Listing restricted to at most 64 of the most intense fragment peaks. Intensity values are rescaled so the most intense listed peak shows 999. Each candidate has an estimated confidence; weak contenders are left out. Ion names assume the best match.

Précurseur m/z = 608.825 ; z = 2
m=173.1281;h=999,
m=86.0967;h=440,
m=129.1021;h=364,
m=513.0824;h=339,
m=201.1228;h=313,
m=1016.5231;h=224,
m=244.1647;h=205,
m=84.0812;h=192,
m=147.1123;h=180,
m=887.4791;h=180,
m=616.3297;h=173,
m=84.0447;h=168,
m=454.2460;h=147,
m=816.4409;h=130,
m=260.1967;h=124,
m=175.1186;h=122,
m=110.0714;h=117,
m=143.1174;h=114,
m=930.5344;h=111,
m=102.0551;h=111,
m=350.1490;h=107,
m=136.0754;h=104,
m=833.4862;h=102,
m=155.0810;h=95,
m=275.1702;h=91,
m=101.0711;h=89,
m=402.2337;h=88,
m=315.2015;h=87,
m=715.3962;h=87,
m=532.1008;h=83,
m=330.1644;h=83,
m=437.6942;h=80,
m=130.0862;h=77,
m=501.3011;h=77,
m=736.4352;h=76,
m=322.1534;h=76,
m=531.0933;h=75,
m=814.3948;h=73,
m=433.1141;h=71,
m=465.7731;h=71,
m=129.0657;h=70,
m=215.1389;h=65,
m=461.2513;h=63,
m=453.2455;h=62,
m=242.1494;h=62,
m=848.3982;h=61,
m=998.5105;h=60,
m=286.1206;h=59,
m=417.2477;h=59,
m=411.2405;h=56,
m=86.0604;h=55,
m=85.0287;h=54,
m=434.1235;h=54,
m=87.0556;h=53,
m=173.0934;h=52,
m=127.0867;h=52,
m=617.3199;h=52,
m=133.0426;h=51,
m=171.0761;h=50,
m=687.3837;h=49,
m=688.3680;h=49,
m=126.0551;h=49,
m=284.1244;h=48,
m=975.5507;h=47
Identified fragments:
  84.0447 Imm-E-H2O
  84.0812 Imm-K-NH3
  86.0967 Imm-L/I
  102.0551 Imm-E
  129.1021 y1-H2O
  130.0862 y1-NH3
  147.1123 y1
  155.0810 int(AT-H2O)
  173.0934 int(AT)
  173.1281 a2
  201.1228 b2
  244.1647 y2
  315.2015 y3
  330.1644 b3
  402.2337 y4
  501.3011 y5
  616.3297 y6
  715.3962 y7
  816.4409 y8
  887.4791 y9
  998.5105 y10-H2O
  1016.5231 y10
Interpretation: SIEATVDVSAPK, probability 99%
Modified residues: none
Theoretical neutral mass: 1215.6347 Da
Share of listed intensity explained: 56%
Cleavages seen: 10 of 11
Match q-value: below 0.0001
Stretches of unproven order: S1-I2

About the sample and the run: Species in the dataset: Macaca mulatta and Rattus norvegicus. Conditions of this sample: material: dorsolateral prefrontal cortex; time: 25.3 years of age; age group: aged; extract: heat-stable fraction, total lysate (unenriched). enzyme=trypsin. The spectra were recorded on Q Exactive.